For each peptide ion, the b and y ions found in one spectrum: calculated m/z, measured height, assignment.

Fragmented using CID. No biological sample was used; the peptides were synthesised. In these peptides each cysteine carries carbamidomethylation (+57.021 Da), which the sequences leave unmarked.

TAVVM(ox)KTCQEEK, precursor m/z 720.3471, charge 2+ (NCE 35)
- '272.160','18.2' = b(3)
- '276.155','18.2' = y(2)
- '371.229','9.1' = b(4)
- '518.264','9.1' = b(5)
- '535.236','18.2' = y(8)++
- '584.770','54.5' = y(9)++
- '634.305','100.0' = y(10)++
- '646.359','18.2' = b(6)
- '693.287','45.5' = y(5)
- '747.407','9.1' = b(7)
- '794.335','90.9' = y(6)
- '922.430','54.5' = y(7)
- '1035.496','9.1' = b(9)
- '1069.465','54.5' = y(8)
- '1164.539','27.3' = b(10)
- '1168.534','36.4' = y(9)
- '1293.581','18.2' = b(11)

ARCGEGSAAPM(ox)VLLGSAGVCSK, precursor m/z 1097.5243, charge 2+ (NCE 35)
- '388.176','4.0' = b(3)
- '394.175','8.0' = y(3)
- '574.240','24.0' = b(5)
- '621.302','16.0' = y(6)
- '631.262','8.0' = b(6)
- '667.844','8.0' = y(13)++
- '703.363','8.0' = y(14)++
- '708.334','16.0' = y(7)
- '718.294','20.0' = b(7)
- '765.356','52.0' = y(8)
- '787.377','8.0' = b(16)++
- '789.331','24.0' = b(8)
- '810.908','12.0' = y(17)++
- '822.895','12.0' = b(17)++
- '851.406','8.0' = b(18)++
- '860.368','100.0' = b(9)
- '875.429','8.0' = y(18)++
- '878.440','36.0' = y(9)
- '900.940','16.0' = b(19)++
- '903.940','8.0' = y(19)++
- '957.421','16.0' = b(10)
- '980.956','24.0' = b(20)++
- '983.955','12.0' = y(20)++
- '991.524','36.0' = y(10)
- '1024.472','40.0' = b(21)++
- '1090.593','8.0' = y(11)
- '1104.456','8.0' = b(11)
- '1203.525','20.0' = b(12)
- '1316.609','28.0' = b(13)
- '1334.681','64.0' = y(13)
- '1405.718','20.0' = y(14)
- '1429.693','44.0' = b(14)
- '1486.714','12.0' = b(15)
- '1573.746','12.0' = b(16)
- '1620.808','28.0' = y(17)
- '1644.783','16.0' = b(17)
- '1701.805','4.0' = b(18)
- '1800.873','16.0' = b(19)

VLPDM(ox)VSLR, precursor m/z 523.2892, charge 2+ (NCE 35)
- '213.160','5.0' = b(2)
- '417.213','100.0' = y(7)++
- '474.303','2.0' = y(4)
- '833.419','25.0' = y(7)

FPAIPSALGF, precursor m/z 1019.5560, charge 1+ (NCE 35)
- '316.166','2.0' = b(3)
- '407.229','1.0' = y(4)
- '429.250','6.0' = b(4)
- '591.314','100.0' = y(6)
- '613.334','4.0' = b(6)
- '684.372','20.0' = b(7)
- '704.398','12.0' = y(7)
- '775.435','2.0' = y(8)
- '797.456','31.0' = b(8)
- '854.477','12.0' = b(9)
- '872.488','4.0' = y(9)

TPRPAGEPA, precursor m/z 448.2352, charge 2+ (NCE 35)
- '187.108','66.0' = y(2)
- '355.209','7.0' = b(3)
- '397.711','1.0' = y(8)++
- '403.711','26.0' = b(8)++
- '523.299','3.0' = b(5)
- '541.262','4.0' = y(6)
- '580.320','2.0' = b(6)
- '697.363','1.0' = y(7)
- '709.363','100.0' = b(7)

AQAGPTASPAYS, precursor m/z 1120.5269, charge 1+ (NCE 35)
- '437.203','8.0' = y(4)
- '524.235','3.0' = y(5)
- '526.262','1.0' = b(6)
- '595.272','1.0' = y(6)
- '597.299','17.0' = b(7)
- '684.331','37.0' = b(8)
- '781.384','1.0' = b(9)
- '793.373','15.0' = y(8)
- '850.394','34.0' = y(9)
- '852.421','12.0' = b(10)
- '921.431','33.0' = y(10)
- '1015.484','100.0' = b(11)
- '1049.490','5.0' = y(11)

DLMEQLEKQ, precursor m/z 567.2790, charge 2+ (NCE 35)
- '229.118','15.0' = b(2)
- '275.171','35.0' = y(2)
- '360.159','11.0' = b(3)
- '387.703','2.0' = y(6)++
- '404.214','21.0' = y(3)
- '453.223','28.0' = y(7)++
- '489.201','12.0' = b(4)
- '494.244','9.0' = b(8)++
- '509.766','6.0' = y(8)++
- '517.298','17.0' = y(4)
- '617.260','11.0' = b(5)
- '645.357','18.0' = y(5)
- '730.344','34.0' = b(6)
- '774.399','37.0' = y(6)
- '859.387','100.0' = b(7)
- '905.440','30.0' = y(7)
- '987.482','90.0' = b(8)

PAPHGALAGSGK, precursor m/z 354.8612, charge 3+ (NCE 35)
- '147.113','3.0' = y(1)
- '169.097','19.0' = b(2)
- '202.108','48.0' = b(4)++
- '204.134','2.0' = y(2)
- '210.116','3.0' = y(5)++
- '230.619','45.0' = b(5)++
- '266.150','77.0' = b(3)
- '266.658','41.0' = y(6)++
- '291.166','5.0' = y(3)
- '302.177','2.0' = y(7)++
- '322.679','62.0' = b(7)++
- '330.687','13.0' = y(8)++
- '348.188','43.0' = y(4)
- '386.709','4.0' = b(9)++
- '399.217','41.0' = y(9)++
- '403.209','19.0' = b(4)
- '419.225','78.0' = y(5)
- '430.225','16.0' = b(10)++
- '447.743','100.0' = y(10)++
- '458.735','9.0' = b(11)++
- '460.230','4.0' = b(5)
- '483.262','33.0' = y(11)++
- '531.267','16.0' = b(6)
- '532.309','50.0' = y(6)
- '603.346','6.0' = y(7)
- '644.352','6.0' = b(7)
- '660.367','25.0' = y(8)

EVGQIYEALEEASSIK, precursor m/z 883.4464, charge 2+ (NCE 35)
- '347.229','9.0' = y(3)
- '414.198','5.0' = b(4)
- '434.261','17.0' = y(4)
- '505.298','11.0' = y(5)
- '527.282','12.0' = b(5)
- '634.341','21.0' = y(6)
- '676.851','2.0' = y(12)++
- '690.346','9.0' = b(6)
- '740.880','3.0' = y(13)++
- '763.383','34.0' = y(7)
- '769.391','12.0' = y(14)++
- '818.925','5.0' = y(15)++
- '819.388','16.0' = b(7)
- '876.467','15.0' = y(8)
- '947.504','39.0' = y(9)
- '1003.509','12.0' = b(9)
- '1076.547','40.0' = y(10)
- '1132.552','10.0' = b(10)
- '1239.610','100.0' = y(11)
- '1261.595','7.0' = b(11)
- '1332.632','13.0' = b(12)
- '1352.694','35.0' = y(12)
- '1419.664','7.0' = b(13)
- '1506.696','2.0' = b(14)
- '1537.774','8.0' = y(14)
- '1619.780','3.0' = b(15)

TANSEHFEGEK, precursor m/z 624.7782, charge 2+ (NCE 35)
- '287.135','3.0' = b(3)
- '333.177','17.0' = y(3)
- '374.167','4.0' = b(4)
- '438.198','2.0' = y(7)++
- '462.219','8.0' = y(4)
- '481.714','5.0' = y(8)++
- '503.210','5.0' = b(5)
- '538.736','100.0' = y(9)++
- '551.725','2.0' = b(10)++
- '574.254','18.0' = y(10)++
- '609.288','17.0' = y(5)
- '640.269','5.0' = b(6)
- '746.347','28.0' = y(6)
- '787.337','6.0' = b(7)
- '875.389','18.0' = y(7)
- '916.380','15.0' = b(8)
- '962.421','18.0' = y(8)
- '1076.464','14.0' = y(9)
- '1102.444','12.0' = b(10)

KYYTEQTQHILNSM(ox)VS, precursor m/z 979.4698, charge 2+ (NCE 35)
- '439.186','3.0' = y(4)
- '455.229','1.0' = b(3)
- '553.229','4.0' = y(5)
- '556.277','4.0' = b(4)
- '590.275','2.0' = b(9)++
- '646.817','1.0' = b(10)++
- '666.313','7.0' = y(6)
- '685.319','7.0' = b(5)
- '703.359','6.0' = b(11)++
- '752.359','3.0' = y(13)++
- '760.381','9.0' = b(12)++
- '779.397','4.0' = y(7)
- '803.897','7.0' = b(13)++
- '813.378','8.0' = b(6)
- '877.414','30.0' = b(14)++
- '914.425','7.0' = b(7)
- '915.422','10.0' = y(15)++
- '916.456','13.0' = y(8)
- '926.949','100.0' = b(15)++
- '1042.484','12.0' = b(8)
- '1044.514','3.0' = y(9)
- '1145.562','4.0' = y(10)
- '1179.543','9.0' = b(9)
- '1273.620','3.0' = y(11)
- '1292.627','25.0' = b(10)
- '1402.663','3.0' = y(12)
- '1405.711','28.0' = b(11)
- '1503.711','4.0' = y(13)
- '1519.754','9.0' = b(12)
- '1606.786','2.0' = b(13)

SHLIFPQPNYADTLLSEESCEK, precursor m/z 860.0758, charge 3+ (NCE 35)
- '338.182','3.3' = b(3)
- '436.186','16.7' = y(3)
- '451.266','6.7' = b(4)
- '523.218','26.7' = y(4)
- '598.335','16.7' = b(5)
- '599.306','20.0' = b(10)++
- '634.825','6.7' = b(11)++
- '652.261','20.0' = y(5)
- '692.338','10.0' = b(12)++
- '742.862','30.0' = b(13)++
- '781.303','26.7' = y(6)
- '799.404','100.0' = b(14)++
- '823.446','23.3' = b(7)
- '829.864','13.3' = y(14)++
- '868.335','36.7' = y(7)
- '878.391','23.3' = y(15)++
- '899.462','36.7' = b(16)++
- '963.983','13.3' = b(17)++
- '981.419','50.0' = y(8)
- '990.946','10.0' = y(17)++
- '1028.505','50.0' = b(18)++
- '1034.542','3.3' = b(9)
- '1064.481','13.3' = y(18)++
- '1072.021','46.7' = b(19)++
- '1094.503','6.7' = y(9)
- '1152.036','6.7' = b(20)++
- '1177.565','3.3' = y(20)++
- '1216.557','20.0' = b(21)++
- '1381.615','3.3' = y(12)

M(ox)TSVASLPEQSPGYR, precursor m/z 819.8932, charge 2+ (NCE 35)
- '249.090','2.0' = b(2)
- '435.191','1.0' = b(4)
- '492.257','12.0' = y(4)
- '506.228','3.0' = b(5)
- '579.289','10.0' = y(5)
- '593.260','2.0' = b(6)
- '652.336','2.0' = y(12)++
- '706.344','10.0' = b(7)
- '707.347','7.0' = y(6)
- '803.397','2.0' = b(8)
- '836.390','1.0' = y(7)
- '932.439','1.0' = b(9)
- '933.442','100.0' = y(8)
- '1046.526','11.0' = y(9)
- '1060.498','3.0' = b(10)
- '1133.559','19.0' = y(10)
- '1147.530','4.0' = b(11)
- '1204.596','14.0' = y(11)
- '1303.664','3.0' = y(12)
- '1390.696','2.0' = y(13)